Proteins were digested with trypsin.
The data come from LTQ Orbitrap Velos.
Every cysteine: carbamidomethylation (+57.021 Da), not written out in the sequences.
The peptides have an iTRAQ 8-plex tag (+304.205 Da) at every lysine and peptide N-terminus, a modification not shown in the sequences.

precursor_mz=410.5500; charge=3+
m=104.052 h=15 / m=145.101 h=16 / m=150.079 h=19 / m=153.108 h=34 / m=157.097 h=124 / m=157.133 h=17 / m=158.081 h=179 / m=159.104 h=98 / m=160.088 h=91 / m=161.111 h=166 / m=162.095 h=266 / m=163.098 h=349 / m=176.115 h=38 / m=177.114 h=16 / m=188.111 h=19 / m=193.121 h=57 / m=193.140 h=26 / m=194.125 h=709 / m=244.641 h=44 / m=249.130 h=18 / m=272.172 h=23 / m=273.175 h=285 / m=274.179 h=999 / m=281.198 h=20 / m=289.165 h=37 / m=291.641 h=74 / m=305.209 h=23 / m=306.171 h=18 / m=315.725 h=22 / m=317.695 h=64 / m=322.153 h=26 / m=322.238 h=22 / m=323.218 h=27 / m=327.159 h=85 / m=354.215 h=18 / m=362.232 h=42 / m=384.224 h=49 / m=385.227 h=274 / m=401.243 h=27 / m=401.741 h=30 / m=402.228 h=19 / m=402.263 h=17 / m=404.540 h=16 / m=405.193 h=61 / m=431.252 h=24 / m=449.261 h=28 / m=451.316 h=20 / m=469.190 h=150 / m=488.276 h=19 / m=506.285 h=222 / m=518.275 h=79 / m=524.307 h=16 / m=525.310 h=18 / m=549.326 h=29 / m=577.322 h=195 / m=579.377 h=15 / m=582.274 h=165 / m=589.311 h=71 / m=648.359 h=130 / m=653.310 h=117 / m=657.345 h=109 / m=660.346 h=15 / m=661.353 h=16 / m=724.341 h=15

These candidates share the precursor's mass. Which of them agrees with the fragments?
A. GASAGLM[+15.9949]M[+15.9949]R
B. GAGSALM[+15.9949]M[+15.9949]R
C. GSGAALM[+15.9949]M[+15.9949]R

C; GSGAALM[+15.9949]M[+15.9949]R. b and y ions matched: 6 for A, 9 for B and 12 for C.

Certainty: 99%
Matched peaks:
imm(M)	104.052
y4 2+	291.641
cleaved tag	305.209
y2	322.153
y5 2+	327.159
b1	362.232
precursor-H2O 3+	404.540
y3-CH4SO	405.193
b2-H2O	431.252
b2	449.261
y3	469.190
b3-H2O	488.276
b3	506.285
y4-CH4SO	518.275
a4	549.326
b4	577.322
y4	582.274
y5-CH4SO	589.311
b5	648.359
y5	653.310
y6-CH4SO	660.346
y6	724.341